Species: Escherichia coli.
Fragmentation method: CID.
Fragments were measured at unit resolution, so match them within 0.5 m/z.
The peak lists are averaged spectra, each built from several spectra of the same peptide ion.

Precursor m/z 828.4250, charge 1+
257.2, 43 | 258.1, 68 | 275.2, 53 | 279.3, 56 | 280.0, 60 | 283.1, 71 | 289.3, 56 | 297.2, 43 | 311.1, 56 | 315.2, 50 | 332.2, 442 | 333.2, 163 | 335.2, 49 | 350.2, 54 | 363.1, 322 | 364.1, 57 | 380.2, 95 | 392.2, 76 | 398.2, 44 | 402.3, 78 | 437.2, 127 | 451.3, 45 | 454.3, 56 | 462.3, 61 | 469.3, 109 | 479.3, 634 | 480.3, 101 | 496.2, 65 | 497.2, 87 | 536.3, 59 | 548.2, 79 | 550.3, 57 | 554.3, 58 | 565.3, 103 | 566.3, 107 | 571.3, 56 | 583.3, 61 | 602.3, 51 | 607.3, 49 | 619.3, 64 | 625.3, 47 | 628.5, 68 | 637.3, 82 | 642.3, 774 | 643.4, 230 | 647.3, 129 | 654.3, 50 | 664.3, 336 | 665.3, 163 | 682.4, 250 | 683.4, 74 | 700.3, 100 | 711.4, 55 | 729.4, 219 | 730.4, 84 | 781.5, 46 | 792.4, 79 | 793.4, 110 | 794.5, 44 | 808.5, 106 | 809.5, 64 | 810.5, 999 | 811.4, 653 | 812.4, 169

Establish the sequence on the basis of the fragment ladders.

The precursor, m/z 828.4250 with charge state 1+, has neutral mass 827.418 Da.

y ladder, read from the C-terminal end, beginning with water plus a proton (19.018):
y(n) 479.3: +460.3 = an unread stretch
y(n) 642.3: +163.0 = Y
y(n) 729.4: +87.1 = S
Remaining mass between the last y ion and MH+: 99.0 = V

b series, read from the N-terminus, starting from a proton (1.007):
b(n) 497.2: +496.2 = an unread stretch
b(n) 682.4: +185.2 = a gap consistent with A + N, or G + K/Q
Beyond the last b ion, up to the whole peptide (MH+, less water): 128.0 = K/Q

The complement of y 479.3 lies 147.1 from b 497.2: F

Putting the steps together: VSYF(185.2 Da)(K/Q). This is not a full sequence.

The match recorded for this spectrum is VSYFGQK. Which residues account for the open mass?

185.2: GQ, 185.080 by calculation
Whole peptide: calculated 827.418 Da, measured 827.418.

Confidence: 99%
Peak identities:
479.3	y(4)
642.3	y(5)
729.4	y(6)
497.2	b(4)
682.4	b(6)
664.3	b(6)-H2O
469.3	a(4)
332.2	y(3) or b(3)-H2O
810.5	p-H2O
480.3	y(4) isotope
643.4	y(5) isotope
665.3	b(6)-H2O isotope
683.4	b(6) isotope
730.4	y(6) isotope